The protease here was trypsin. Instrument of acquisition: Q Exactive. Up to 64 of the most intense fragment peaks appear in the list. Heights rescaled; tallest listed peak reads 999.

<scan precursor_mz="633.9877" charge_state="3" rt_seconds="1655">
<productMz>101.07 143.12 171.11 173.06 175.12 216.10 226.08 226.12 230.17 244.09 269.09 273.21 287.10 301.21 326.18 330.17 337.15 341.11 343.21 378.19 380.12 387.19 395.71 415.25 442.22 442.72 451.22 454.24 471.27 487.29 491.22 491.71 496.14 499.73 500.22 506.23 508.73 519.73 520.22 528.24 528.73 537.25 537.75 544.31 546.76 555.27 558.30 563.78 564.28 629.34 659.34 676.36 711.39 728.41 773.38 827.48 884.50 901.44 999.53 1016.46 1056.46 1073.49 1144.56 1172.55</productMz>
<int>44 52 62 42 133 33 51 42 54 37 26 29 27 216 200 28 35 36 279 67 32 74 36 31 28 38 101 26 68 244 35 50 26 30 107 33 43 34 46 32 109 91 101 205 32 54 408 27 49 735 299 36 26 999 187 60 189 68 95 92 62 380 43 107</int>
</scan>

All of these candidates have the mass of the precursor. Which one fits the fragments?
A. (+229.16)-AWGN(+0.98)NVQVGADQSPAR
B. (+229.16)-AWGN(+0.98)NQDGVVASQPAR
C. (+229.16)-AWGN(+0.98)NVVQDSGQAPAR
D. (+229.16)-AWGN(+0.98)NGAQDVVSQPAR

Candidate B: (+229.16)-AWGN(+0.98)NQDGVVASQPAR. Matched b and y ion counts: 8 for A, 18 for B, 7 for C and 11 for D.

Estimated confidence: 0.99
Peak identities: 728.41 (y7); 629.34 (y6); 558.30 (y5); 1073.49 (b8); 659.34 (b4); 343.21 (y3); 487.29 (b2); 301.21 (b1); 544.31 (b3); 326.18 (y3-17); 884.50 (y9); 773.38 (b5); 175.12 (y1); 1172.55 (b9); 999.53 (y10); 1016.46 (b7); 901.44 (b6); 471.27 (y4); 171.11 (int(VA)); 1056.46 (b8-17); 827.48 (y8); 230.17 (tag ion); 143.12 (int(VA-28)); 101.07 (immonium Q); 1144.56 (a9); 226.12 (int(QP)); 173.06 (int(GN(+0.98))); 244.09 (int(QD)); 216.10 (int(SQ)); 273.21 (a1); 287.10 (int(GN(+0.98)N)); 454.24 (y4-17)